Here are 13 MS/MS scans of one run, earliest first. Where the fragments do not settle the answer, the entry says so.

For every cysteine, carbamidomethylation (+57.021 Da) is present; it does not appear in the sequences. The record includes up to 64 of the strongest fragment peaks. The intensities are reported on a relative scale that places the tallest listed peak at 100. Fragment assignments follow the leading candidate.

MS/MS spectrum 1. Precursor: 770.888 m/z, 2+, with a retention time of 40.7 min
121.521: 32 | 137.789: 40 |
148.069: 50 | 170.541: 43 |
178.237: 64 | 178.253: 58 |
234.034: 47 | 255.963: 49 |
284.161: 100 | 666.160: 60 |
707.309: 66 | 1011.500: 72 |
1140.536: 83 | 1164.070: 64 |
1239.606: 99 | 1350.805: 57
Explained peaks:
1011.500 y11+
1140.536 y12+
1239.606 y13+
284.161 b3-H2O+
Potential peptides: {"TTVVESTSTSGGVTSK": "tentative, 60%", "something else": "tentative, 40%"}

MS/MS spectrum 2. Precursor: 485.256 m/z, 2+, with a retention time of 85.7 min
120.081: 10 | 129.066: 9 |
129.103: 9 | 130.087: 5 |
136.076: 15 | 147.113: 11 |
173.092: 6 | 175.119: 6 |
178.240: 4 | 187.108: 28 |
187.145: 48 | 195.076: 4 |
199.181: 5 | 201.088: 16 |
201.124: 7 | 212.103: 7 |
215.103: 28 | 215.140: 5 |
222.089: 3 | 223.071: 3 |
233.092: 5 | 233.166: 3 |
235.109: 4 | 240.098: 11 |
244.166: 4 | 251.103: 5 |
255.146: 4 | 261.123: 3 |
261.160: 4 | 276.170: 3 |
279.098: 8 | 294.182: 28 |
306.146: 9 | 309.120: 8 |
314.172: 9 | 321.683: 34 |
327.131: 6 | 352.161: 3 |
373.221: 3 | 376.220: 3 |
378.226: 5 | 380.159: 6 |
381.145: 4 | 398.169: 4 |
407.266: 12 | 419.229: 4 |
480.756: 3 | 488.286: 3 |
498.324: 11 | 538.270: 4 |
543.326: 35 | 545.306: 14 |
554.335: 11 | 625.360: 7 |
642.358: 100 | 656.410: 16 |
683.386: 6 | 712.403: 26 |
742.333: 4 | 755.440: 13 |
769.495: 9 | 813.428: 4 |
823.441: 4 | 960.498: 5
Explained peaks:
147.113 y1+
294.182 y2+
407.266 y3+
554.335 y4+
712.403 y6+
129.103 y1-H2O+
130.087 y1-NH3+
276.170 y2-H2O+
823.441 y7-NH3+
240.098 b2-H2O+
327.131 b3-H2O+
398.169 b4-H2O+
120.081 imm. F
Potential peptides: {"EQSAFIFK": "firm, 98%"}
Likely interfering peptide: AELIGLTPR, charge 2, m/z 485.29; its peaks: y1+ 175.119, b2+ 201.088, b3+ 314.172, y3+ 373.221, y5+ 543.326, y6+ 656.410, y7+ 769.495

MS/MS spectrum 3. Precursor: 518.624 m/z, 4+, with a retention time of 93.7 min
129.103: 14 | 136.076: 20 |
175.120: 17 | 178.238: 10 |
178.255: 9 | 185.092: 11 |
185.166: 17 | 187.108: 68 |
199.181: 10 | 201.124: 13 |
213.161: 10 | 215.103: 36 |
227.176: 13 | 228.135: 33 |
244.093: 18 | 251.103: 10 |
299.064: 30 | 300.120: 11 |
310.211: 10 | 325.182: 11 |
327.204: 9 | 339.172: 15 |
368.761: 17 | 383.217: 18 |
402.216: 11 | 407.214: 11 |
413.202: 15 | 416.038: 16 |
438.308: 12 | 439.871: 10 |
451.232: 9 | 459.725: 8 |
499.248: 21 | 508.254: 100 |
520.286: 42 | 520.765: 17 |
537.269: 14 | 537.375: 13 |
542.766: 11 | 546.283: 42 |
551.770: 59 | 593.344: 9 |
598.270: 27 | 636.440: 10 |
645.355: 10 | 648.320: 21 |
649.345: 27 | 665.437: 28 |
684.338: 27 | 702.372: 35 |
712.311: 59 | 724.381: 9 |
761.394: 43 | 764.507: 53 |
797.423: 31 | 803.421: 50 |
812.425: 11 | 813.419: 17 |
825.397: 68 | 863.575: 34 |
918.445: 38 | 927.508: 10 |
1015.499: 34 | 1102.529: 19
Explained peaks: no assignments
Potential peptides: no confident match

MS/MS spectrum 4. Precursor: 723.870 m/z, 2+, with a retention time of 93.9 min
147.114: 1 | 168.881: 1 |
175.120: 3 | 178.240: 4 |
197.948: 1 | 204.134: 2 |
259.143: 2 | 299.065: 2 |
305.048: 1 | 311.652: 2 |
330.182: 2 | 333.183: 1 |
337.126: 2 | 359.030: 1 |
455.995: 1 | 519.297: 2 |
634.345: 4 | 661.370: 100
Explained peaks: no assignments
Potential peptides: no reliable match

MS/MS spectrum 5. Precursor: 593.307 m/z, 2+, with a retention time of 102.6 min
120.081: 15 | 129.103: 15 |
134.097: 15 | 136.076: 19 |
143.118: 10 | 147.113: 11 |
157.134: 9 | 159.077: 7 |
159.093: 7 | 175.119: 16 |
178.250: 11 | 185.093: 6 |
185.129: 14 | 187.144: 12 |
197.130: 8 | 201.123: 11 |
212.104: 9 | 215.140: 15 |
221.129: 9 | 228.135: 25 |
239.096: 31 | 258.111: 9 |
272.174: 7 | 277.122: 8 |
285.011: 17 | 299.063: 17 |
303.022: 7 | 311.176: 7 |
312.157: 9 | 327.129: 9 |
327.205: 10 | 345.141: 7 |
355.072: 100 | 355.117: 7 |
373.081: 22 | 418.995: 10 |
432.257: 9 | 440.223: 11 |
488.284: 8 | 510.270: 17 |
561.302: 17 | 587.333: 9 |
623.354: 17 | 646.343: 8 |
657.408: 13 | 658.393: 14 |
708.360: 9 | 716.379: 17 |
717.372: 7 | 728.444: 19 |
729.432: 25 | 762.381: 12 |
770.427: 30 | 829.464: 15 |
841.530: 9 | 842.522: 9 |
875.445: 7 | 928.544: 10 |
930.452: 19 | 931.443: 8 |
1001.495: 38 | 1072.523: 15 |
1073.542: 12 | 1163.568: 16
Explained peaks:
175.119 y1+
510.270 y4+
623.354 y5+
770.427 y6+
930.452 y7+
1001.495 y8+
1072.523 y9+
185.129 b2+
157.134 a2+
120.081 imm. F
136.076 imm. Y
Potential peptides: {"IAACFLTAYR": "firm, 98%"}

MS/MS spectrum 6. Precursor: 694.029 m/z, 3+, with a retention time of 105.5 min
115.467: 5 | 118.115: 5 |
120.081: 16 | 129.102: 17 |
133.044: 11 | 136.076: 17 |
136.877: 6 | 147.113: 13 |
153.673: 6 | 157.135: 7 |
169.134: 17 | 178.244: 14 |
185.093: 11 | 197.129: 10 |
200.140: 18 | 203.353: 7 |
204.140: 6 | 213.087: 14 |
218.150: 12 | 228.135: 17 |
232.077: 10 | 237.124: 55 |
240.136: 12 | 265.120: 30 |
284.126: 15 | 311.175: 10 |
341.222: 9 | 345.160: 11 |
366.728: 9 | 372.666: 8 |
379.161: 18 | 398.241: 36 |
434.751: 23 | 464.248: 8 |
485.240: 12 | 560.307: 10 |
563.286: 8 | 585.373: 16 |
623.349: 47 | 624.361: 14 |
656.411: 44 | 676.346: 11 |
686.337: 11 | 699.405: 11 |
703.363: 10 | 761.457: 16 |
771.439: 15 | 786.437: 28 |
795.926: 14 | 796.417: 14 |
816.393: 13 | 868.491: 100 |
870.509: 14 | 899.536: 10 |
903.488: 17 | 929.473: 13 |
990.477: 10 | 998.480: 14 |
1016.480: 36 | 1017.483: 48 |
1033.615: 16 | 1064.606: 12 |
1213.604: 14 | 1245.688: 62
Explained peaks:
585.373 y5+
656.411 y6+
771.439 y7+
868.491 y8+
434.751 y8++
1064.606 y10+
200.140 b2+
1016.480 b10+
284.126 internal-PDA
120.081 imm. F
Potential peptides: {"KAPESGSPDFPVPDAPLTVR": "good, 90%"}

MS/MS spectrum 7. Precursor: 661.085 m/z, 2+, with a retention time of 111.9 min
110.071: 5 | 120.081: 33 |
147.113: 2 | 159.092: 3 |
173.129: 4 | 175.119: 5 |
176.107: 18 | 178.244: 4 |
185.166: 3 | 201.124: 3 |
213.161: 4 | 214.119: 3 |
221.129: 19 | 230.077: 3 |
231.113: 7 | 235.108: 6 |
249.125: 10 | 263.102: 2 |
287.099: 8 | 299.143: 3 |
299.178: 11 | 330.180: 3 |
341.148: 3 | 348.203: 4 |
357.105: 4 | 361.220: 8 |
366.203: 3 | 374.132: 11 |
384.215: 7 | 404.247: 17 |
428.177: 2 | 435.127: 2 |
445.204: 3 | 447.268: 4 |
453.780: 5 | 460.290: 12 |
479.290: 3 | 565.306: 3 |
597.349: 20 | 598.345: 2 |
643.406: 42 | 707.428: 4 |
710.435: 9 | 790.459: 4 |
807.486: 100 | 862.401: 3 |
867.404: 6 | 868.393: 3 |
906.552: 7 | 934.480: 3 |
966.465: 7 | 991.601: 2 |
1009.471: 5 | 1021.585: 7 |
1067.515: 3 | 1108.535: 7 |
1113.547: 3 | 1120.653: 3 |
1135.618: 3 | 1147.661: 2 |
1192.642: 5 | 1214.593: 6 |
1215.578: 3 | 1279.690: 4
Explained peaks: no assignments
Potential peptides: no reliable match
Part of the spectrum fits: FTVNLHTNTADFSGNDVPLHVSVR, charge 4, m/z 660.83; its peaks: y1+ 175.119, b2+ 249.125, y3+ 361.220, y4+ 460.290, y5+ 597.349, y6+ 710.435, y7+ 807.486, y8+ 906.552, y9+ 1021.585, y10+ 1135.618, y11+ 1192.642

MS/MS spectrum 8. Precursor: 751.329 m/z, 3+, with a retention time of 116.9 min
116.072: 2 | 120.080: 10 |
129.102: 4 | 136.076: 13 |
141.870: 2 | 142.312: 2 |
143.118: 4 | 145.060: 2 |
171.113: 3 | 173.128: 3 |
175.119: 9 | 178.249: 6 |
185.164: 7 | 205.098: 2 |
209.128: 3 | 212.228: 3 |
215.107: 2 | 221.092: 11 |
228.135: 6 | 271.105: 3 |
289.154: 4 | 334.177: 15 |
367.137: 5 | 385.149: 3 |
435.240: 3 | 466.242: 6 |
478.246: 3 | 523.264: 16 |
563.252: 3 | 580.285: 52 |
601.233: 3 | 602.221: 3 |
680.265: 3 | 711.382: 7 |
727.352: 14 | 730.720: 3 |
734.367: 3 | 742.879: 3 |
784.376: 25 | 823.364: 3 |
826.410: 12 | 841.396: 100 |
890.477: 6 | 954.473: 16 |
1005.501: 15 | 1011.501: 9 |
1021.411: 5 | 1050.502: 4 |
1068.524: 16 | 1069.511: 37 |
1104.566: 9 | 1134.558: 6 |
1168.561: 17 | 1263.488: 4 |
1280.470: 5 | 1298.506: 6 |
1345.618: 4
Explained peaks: no assignments
Potential peptides: not identified

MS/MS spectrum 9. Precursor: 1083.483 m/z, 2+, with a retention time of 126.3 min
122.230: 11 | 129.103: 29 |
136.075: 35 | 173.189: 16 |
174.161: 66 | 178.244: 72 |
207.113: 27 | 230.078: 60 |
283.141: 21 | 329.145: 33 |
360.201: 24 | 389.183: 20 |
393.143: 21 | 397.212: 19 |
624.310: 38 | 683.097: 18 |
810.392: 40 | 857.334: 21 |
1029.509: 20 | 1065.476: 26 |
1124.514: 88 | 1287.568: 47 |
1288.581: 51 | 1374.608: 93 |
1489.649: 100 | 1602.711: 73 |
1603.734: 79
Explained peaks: no assignments
Potential peptides: unknown

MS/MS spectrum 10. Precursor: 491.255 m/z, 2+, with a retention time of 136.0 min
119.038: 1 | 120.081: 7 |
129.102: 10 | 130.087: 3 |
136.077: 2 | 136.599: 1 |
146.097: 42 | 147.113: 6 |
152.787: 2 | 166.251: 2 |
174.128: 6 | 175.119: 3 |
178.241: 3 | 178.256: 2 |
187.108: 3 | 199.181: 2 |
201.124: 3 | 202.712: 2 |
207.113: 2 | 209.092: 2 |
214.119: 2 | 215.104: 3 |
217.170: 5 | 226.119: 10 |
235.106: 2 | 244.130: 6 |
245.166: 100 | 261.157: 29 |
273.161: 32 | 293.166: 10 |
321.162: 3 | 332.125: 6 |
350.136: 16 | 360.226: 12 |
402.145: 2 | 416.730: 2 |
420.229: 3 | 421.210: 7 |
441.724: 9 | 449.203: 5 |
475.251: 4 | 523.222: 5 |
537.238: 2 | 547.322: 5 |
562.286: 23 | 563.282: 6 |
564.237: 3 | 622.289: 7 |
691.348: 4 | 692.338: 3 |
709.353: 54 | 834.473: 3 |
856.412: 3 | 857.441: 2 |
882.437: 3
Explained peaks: no assignments
Potential peptides: unidentified

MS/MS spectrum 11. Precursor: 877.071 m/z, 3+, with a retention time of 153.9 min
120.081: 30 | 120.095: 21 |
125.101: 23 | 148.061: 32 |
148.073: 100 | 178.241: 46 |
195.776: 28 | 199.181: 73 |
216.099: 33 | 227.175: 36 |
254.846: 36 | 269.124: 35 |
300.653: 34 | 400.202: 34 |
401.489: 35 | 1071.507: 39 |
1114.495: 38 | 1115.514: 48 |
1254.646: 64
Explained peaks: no assignments
Potential peptides: no reliable match

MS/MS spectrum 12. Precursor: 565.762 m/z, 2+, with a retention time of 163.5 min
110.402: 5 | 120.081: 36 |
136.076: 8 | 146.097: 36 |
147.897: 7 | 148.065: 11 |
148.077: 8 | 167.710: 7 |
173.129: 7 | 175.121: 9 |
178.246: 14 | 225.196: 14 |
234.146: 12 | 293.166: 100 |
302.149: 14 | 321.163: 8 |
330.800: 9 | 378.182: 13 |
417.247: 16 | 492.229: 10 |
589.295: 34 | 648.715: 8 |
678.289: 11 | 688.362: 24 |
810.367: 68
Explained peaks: no assignments
Potential peptides: no reliable match

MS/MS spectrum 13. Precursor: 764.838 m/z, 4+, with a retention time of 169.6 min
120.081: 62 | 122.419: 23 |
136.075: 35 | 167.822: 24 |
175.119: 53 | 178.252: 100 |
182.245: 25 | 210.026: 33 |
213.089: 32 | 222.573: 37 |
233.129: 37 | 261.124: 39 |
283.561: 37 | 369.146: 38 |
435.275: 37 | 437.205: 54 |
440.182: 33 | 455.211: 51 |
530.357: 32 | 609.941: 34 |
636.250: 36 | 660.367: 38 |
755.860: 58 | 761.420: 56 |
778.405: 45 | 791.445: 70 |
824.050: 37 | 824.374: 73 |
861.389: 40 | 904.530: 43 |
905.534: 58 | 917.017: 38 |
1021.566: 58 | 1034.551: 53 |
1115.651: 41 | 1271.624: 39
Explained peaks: no assignments
Potential peptides: no reliable match

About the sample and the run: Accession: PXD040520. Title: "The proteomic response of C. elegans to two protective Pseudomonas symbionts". Species: Caenorhabditis elegans. About 1,500 worms per replicate were lysed with SDS/guanidinium buffer, sonicated with glass beads, reduced, alkylated and digested by SP3. Label-free DDA HCD nanoLC-MS/MS used a 2 h gradient on a 50 cm C18 column with an Orbitrap Fusion Lumos. Sample details: material: whole body; genotype: wild type; treatment: Escherichia coli OP50 (control); time: 12 h post L4 (young adult); medium: peptone-free medium plates. The protein sample was treated with trypsin for digestion. Acquired on Orbitrap Fusion Lumos with HCD.